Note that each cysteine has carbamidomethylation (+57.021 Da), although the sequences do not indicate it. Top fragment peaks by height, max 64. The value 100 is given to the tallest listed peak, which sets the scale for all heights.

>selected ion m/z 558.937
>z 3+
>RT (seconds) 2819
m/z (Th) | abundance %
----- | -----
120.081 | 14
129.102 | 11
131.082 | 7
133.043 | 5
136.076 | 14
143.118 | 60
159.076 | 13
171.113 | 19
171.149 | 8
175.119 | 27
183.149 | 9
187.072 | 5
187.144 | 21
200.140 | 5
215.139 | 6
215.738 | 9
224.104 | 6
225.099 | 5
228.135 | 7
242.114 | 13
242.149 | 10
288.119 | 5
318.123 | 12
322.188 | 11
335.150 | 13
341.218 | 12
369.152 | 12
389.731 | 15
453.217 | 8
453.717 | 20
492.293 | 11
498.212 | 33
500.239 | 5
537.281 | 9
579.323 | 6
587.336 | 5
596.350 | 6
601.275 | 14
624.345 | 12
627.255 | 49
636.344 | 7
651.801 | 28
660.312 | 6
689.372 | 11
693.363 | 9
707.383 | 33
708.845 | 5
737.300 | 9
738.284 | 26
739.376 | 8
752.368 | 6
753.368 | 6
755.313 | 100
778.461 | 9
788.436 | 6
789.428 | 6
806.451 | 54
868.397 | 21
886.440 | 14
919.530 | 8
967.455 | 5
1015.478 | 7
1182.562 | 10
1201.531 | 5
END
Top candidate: GTTITGEEFDSSFKR, probability 99%
PTMs: none; Elemental formula: C72H111N19O27; Calculated mass: 1673.7897 Da; Explained intensity: 18%; Cleavages seen: 8 of 14; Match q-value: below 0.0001; Protein match: peptidylprolyl isomerase (FKB11, D8LFF7); Protein positions: 73-87; Stretches of unproven order: G1-T2, T3-I4, G6-E7, S11-K14
Fragment ions: 175.119 y1 | 624.345 y5 | 739.376 y6 | 886.440 y7 | 1015.478 y8 | 1201.531 y10 | 601.275 y10 2+ | 651.801 y11 2+ | 159.076 b2 | 660.312 b7 | 242.114 b3-H2O | 131.082 a2 | 120.081 immonium F
Likely also present: GIALHSQVIQEYCR (3+), giving 171.113 b2 | 242.149 b3 | 335.150 y2 | 492.293 b5 | 498.212 y3 | 579.323 b6 | 627.255 y4 | 707.383 b7 | 755.313 y5 | 806.451 b8 | 868.397 y6 | 919.530 b9 | 1182.562 y9

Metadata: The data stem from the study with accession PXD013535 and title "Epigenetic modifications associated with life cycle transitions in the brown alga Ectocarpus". Origin (species): Ectocarpus siliculosus. Sample conditions: strain: Ec32; material: histones from isolated nuclei; extract: acid-extracted histones, SDS-PAGE gel band, protease digest. The proteins underwent trypsin digestion. Tandem mass spectra were obtained on Q Exactive HF-X by means of HCD fragmentation.